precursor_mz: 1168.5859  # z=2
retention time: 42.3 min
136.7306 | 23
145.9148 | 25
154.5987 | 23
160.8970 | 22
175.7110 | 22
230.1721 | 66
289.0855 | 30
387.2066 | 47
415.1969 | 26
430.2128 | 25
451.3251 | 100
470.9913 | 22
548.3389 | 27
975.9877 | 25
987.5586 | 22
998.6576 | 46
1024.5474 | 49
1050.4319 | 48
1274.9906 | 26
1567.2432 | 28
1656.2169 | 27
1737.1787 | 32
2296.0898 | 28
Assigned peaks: y1 +K[TMTpro] (451.33); y3 +K[TMTpro]D (998.66); y12++ (1024.55); b2 +[Acetyl]-MD (289.09); y2-H2O (548.34); internal PPGY (415.20)
Hits:
1) [Acetyl]-MDPPGYNC[Carbamidomethyl]FVDK[TMTpro]DK[TMTpro]	low
Measured neutral mass: 2335.157 Da

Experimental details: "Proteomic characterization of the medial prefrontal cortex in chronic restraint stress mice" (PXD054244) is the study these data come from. Biological source: Mus musculus. Experimental condition: material: medial prefrontal cortex. The digestion used trypsin. Note that the instrument was Orbitrap Fusion Lumos.